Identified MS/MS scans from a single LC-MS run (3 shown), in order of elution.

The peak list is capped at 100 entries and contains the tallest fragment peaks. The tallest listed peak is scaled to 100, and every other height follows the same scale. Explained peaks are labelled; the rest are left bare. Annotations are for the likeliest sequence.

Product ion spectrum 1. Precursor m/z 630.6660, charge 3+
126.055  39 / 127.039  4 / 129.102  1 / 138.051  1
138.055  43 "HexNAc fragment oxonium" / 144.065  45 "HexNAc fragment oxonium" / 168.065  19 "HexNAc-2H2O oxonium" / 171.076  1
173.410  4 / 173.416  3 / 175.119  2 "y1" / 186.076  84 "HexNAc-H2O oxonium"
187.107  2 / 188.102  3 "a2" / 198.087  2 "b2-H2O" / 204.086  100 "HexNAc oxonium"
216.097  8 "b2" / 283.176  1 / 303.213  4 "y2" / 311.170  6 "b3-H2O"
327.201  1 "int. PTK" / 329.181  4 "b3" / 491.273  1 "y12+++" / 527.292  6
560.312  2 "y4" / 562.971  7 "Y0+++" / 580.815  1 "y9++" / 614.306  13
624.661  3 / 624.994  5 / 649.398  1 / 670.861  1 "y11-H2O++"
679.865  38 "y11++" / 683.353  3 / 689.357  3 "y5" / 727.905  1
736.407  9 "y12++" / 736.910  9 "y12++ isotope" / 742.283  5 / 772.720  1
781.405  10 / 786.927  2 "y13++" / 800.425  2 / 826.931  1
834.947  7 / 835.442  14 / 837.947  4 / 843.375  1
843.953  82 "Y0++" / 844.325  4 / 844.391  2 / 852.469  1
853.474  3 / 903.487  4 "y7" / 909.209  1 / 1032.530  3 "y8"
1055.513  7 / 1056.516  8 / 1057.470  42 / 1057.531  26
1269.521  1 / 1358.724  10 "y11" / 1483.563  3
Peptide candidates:
1) NTLPTKETIEQEKR and O-linked sugar of composition HexNAc1 (+203.079 Da), position not fixed by the fragments	probable

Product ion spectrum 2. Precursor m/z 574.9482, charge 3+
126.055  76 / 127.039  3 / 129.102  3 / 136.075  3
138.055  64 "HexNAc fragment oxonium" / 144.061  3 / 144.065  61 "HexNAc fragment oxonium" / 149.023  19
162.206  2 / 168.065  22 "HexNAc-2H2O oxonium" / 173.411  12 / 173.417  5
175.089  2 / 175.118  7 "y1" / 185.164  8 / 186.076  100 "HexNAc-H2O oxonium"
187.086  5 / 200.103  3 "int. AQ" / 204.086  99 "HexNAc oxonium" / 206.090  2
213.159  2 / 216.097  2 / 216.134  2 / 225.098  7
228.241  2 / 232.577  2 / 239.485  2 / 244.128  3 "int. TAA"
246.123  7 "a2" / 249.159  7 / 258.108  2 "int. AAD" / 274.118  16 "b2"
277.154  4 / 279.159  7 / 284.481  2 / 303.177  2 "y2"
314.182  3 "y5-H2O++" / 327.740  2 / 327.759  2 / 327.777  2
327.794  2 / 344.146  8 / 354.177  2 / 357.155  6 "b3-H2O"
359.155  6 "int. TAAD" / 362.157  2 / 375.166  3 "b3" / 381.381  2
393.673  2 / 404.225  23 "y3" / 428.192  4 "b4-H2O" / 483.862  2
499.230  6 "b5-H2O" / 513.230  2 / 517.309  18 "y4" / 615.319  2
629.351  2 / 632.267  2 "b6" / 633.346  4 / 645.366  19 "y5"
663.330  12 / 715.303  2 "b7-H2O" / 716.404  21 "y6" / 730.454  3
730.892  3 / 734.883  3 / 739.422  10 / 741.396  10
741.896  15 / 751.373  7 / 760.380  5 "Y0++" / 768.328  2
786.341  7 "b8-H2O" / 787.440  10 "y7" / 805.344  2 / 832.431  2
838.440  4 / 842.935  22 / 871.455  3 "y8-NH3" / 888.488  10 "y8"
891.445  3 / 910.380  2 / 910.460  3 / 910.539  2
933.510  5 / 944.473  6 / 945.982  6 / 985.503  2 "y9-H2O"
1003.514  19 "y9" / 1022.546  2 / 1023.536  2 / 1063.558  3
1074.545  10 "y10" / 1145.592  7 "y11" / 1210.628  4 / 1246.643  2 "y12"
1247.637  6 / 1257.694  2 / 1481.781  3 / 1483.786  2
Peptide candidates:
1) SWTAADTAAQITQR with O-linked sugar of composition HexNAc1 (+203.079 Da); the site is not settled	probable

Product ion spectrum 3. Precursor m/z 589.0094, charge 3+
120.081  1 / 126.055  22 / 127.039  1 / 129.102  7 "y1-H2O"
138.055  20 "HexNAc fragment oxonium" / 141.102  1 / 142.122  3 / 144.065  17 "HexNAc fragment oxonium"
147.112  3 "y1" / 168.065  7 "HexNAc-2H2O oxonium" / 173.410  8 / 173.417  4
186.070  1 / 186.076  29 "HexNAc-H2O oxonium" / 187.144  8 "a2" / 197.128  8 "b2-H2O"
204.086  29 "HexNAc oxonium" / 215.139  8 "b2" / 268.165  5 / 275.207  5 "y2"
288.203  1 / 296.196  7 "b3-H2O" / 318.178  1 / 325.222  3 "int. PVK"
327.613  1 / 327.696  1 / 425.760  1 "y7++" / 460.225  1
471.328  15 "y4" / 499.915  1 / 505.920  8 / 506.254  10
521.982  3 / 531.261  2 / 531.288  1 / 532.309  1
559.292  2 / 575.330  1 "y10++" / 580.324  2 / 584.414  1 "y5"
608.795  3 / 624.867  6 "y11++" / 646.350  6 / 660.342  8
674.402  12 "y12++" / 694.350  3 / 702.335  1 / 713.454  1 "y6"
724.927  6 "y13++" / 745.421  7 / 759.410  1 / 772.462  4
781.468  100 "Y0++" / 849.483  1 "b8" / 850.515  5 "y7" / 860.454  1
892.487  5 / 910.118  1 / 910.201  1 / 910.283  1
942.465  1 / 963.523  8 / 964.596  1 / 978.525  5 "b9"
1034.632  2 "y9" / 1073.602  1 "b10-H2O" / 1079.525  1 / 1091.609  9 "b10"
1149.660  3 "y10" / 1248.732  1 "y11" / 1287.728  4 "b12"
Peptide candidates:
1) IT[+203.0794]VVDALHEIPVKK	probable

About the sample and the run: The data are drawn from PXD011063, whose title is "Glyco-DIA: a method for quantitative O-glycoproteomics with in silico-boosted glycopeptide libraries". This one is from Homo sapiens. Serum digested with trypsin after RapiGest, reduction and alkylation; C18 cleanup; neuraminidase desialylation; Jacalin lectin weak affinity chromatography for T/Tn glycopeptides; high-pH fractionation; Orbitrap Fusion HCD DDA. Sample conditions: material: cells; extract: tryptic digest, VVA lectin enrichment (Tn glycopeptides). Enzyme used for proteolysis: trypsin. Measured on Orbitrap Fusion (HCD).